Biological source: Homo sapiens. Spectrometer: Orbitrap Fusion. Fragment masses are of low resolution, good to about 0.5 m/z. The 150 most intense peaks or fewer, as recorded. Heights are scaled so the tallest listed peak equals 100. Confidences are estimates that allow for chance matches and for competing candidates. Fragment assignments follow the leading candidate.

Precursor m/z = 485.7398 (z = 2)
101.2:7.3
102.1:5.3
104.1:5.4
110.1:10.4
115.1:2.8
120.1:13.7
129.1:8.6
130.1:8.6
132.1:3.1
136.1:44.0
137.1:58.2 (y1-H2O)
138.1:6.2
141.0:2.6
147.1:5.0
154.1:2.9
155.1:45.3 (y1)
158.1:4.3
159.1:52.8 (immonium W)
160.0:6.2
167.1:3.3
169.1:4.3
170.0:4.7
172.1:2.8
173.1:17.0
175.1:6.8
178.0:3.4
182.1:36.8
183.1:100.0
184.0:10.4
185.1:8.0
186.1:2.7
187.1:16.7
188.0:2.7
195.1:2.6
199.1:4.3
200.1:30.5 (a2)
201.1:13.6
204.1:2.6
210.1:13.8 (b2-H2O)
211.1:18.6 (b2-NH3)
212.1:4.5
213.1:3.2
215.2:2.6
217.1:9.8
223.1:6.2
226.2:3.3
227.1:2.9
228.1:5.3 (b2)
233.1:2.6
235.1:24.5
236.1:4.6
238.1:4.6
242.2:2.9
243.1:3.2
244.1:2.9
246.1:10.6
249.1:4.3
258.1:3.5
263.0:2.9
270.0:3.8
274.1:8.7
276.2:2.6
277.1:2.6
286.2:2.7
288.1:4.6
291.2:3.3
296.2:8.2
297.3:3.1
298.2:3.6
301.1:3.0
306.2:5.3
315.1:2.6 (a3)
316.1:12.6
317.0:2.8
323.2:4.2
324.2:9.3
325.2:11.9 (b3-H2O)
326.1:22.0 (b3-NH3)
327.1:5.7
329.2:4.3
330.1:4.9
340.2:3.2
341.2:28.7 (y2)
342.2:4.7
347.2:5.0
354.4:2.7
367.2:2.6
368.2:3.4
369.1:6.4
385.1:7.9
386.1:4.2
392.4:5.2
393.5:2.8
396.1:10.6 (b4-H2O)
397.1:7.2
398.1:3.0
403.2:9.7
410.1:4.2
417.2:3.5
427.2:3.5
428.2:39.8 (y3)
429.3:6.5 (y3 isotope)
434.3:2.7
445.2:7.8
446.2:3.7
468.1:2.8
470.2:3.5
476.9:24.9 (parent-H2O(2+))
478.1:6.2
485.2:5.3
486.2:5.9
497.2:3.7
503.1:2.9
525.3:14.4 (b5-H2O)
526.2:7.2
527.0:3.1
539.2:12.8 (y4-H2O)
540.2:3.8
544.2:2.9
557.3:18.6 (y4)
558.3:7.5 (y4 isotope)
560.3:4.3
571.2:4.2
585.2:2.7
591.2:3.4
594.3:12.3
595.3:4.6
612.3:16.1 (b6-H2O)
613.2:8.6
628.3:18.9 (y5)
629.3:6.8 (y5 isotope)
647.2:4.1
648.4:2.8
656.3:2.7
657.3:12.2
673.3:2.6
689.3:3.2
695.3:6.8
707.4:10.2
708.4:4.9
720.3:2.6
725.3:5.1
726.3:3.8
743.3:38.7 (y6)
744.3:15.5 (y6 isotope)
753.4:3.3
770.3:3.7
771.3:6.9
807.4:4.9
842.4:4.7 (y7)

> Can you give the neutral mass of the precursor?
969.465 Da, from (m/z − 1.00728) × 2.

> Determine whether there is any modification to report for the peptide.
Yes, as follows: a heavy SILAC label on K8.

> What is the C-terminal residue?
Lysine, K.

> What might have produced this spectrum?
QVDAESWK[+8.0142] (99%)

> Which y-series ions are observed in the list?
y1, y2, y3, y4, y5, y6 and y7.

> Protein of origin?
Threonine--tRNA ligase 1, cytoplasmic (TARS1, P26639), residues 92 to 99.

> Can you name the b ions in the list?
b2.